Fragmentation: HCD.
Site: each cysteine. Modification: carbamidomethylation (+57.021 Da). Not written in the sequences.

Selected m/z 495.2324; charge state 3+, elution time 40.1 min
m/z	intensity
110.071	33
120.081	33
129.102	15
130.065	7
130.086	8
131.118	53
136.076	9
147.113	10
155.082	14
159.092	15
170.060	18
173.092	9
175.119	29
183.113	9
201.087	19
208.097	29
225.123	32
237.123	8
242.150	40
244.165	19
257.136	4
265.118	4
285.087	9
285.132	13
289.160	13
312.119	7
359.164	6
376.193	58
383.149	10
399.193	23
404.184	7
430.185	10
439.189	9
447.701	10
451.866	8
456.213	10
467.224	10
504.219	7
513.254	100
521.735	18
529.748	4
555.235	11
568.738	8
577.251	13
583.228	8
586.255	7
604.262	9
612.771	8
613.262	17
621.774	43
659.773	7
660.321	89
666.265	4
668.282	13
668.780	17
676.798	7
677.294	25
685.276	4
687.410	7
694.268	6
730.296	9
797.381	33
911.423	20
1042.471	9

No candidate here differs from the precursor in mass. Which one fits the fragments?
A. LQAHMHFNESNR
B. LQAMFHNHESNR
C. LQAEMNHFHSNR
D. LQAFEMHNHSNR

The answer is C, LQAEMNHFHSNR. Matched fragment ions of the b and y series: 6 for A, 6 for B, 14 for C and 7 for D.

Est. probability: 99%
Ions assigned:
  175.119 y1
  289.160 y2
  376.193 y3
  513.254 y4
  660.321 y5
  797.381 y6
  399.193 y6²⁺
  911.423 y7
  456.213 y7²⁺
  1042.471 y8
  521.735 y8²⁺
  586.255 y9²⁺
  621.774 y10²⁺
  242.150 b2
  359.164 y3-NH3
  447.701 y7-NH3²⁺
  577.251 y9-H2O²⁺
  612.771 y10-H2O²⁺
  613.262 y10-NH3²⁺
  676.798 y11-H2O²⁺
  677.294 y11-NH3²⁺
  225.123 b2-NH3
  173.092 AE-CO internal
  201.087 AE internal
  285.132 HF internal
  383.149 MNH internal
  110.071 immonium H
  120.081 immonium F